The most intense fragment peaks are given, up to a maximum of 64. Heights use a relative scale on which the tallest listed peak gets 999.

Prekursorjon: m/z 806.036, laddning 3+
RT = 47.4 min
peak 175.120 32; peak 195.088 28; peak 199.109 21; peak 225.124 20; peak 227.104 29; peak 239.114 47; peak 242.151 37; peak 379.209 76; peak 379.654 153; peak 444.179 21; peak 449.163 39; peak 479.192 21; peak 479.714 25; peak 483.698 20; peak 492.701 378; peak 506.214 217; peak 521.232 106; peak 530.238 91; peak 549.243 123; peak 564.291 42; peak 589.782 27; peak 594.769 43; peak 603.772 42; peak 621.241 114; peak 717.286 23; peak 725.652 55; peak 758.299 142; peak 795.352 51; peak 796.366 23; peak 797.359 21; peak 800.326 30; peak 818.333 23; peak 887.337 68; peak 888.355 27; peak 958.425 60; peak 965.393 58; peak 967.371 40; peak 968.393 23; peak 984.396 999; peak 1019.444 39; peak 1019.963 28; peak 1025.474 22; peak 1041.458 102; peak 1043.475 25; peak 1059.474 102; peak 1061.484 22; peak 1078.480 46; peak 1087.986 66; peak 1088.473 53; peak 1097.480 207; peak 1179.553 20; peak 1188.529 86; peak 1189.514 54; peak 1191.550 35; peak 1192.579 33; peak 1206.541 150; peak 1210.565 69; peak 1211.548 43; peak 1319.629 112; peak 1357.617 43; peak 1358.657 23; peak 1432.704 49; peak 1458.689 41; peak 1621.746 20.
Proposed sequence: IQHGQC(cam)AYTFILPEHDGNC(cam)R
Assignment confidence: 0.99
PTMs: carbamidomethylation on C6 and carbamidomethylation on C19
Calculated mass: 2415.0848 Da
Intensity explained: 84%
Bonds covered: 14 of 19
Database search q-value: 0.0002
Measured neutral mass: 2415.086 Da
Matched peaks: y8 at 984.396, y8²⁺ at 492.701, y4 at 506.214, y9 at 1097.480, y6²⁺ at 379.654, b10 at 1206.541, y6 at 758.299, y9²⁺ at 549.243, y5 at 621.241, b11 at 1319.629, b9-H2O²⁺ at 521.232, b9 at 1059.474, b9²⁺ at 530.238, b10-H2O at 1188.529, b3 at 379.209, y10 at 1210.565, y7 at 887.337, y18²⁺ at 1087.986, b8 at 958.425, y18³⁺ at 725.652, b10-NH3 at 1189.514, b7 at 795.352, b12 at 1432.704, y11 at 1357.617, b10-H2O²⁺ at 594.769, b5 at 564.291, b10²⁺ at 603.772, y12 at 1458.689, y8-NH3 at 967.371, y17²⁺ at 1019.444, b2 at 242.151, y1 at 175.120, internal PE at 227.104, internal HG at 195.088, b8²⁺ at 479.714, y7²⁺ at 444.179, internal PEHD at 479.192, internal PE-CO at 199.109, y13 at 1621.746, b2-NH3 at 225.124, y8-H2O²⁺ at 483.698

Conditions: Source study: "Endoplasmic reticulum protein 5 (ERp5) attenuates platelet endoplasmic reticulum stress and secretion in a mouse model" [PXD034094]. The sample material stems from Mus musculus. The sample: genotype: wild type; material: platelet releasate; treatment: thrombin 0.5 U/ml; time: 5 min; sex: male. Digestion was done with trypsin. The mass spectrometer used was Q Exactive HF, with HCD as the fragmentation method.